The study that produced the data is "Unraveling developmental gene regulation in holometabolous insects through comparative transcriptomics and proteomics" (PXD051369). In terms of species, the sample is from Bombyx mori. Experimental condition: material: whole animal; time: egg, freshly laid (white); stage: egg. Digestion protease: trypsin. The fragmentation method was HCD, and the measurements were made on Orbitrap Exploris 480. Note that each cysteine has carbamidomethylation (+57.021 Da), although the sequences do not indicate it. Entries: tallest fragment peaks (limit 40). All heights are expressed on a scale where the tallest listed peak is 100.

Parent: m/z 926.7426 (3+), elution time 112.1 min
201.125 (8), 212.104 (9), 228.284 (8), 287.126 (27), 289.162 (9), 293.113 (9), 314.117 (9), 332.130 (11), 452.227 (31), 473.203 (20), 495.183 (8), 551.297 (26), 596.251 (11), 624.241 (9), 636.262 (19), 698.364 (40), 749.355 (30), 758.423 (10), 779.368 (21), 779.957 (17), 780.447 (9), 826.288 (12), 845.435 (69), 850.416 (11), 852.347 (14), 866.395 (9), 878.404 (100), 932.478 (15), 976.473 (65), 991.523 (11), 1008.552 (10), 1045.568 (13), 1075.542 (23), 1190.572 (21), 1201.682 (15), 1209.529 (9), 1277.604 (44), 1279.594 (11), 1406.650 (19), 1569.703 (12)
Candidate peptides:
1. HHWYLEPS[Formyl]MYESDVMFFVYNR, probability 85%
Formula: C130H172N30O35S2
Mass error: +0.6 ppm
Matched intensity: 50%
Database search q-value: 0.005
Measured neutral mass: 2777.206 Da
Order not fixed by the main ion series: H1-E6, P7-M9, N20-R21
Identified fragments:
y2 289.16
internal YE 293.11
y3 452.23
y4 551.30
b9-H2O(2+) 596.25
y5 698.36
y6 845.44
b13(2+) 852.35
b6 866.40
y7 976.47
y8 1075.54
y9 1190.57
b9 1209.53
y10 1277.60
y11 1406.65
y12 1569.70